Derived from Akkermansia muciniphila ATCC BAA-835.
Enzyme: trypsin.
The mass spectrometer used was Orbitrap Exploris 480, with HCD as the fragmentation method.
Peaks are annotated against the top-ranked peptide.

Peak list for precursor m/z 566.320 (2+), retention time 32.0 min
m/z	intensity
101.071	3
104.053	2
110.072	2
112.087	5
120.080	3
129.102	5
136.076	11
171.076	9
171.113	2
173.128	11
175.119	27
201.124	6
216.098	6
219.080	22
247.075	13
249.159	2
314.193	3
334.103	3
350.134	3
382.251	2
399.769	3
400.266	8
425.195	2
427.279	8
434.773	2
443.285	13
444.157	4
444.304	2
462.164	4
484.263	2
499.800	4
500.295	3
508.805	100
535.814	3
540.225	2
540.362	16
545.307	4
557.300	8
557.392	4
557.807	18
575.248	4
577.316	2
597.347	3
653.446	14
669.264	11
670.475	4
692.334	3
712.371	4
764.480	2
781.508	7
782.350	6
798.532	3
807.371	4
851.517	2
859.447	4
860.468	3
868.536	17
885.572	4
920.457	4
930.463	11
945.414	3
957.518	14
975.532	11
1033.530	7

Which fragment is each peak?
| m/z | ion |
|---|---|
| 101.071 | imm. Q |
| 104.053 | imm. M |
| 112.087 | imm. R-NH3 |
| 175.119 | y1+ |
| 216.098 | int(SQ) |
| 219.080 | a2+ |
| 247.075 | b2+ |
| 314.193 | y2-NH3+ |
| 334.103 | b3+ |
| 399.769 | y6++ |
| 427.279 | y3-NH3+ |
| 434.773 | y7-NH3++ |
| 443.285 | y7++ |
| 444.157 | b4-H2O+ |
| 444.304 | y3+ |
| 462.164 | b4+ |
| 499.800 | y8-H2O++ |
| 500.295 | y8-NH3++ |
| 508.805 | y8++ |
| 540.362 | y4-NH3+ |
| 557.392 | y4+ |
| 557.807 | precursor-NH3++ |
| 575.248 | b5+ |
| 653.446 | y5-NH3+ |
| 670.475 | y5+ |
| 781.508 | y6-NH3+ |
| 798.532 | y6+ |
| 868.536 | y7-NH3+ |
| 957.518 | b8+ |

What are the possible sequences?
1) DMSQILLRR	confident

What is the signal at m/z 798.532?
What appears at m/z 798.532 is y6+, namely the last 6 residues (QILLRR), charge 1+.

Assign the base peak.
The signal at m/z 508.805 is annotated y8++: the last 8 residues (MSQILLRR), charge 2+.

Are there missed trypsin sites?
The sequence shows 1: after R8.

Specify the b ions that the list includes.
b2, b3, b4, b5 and b8.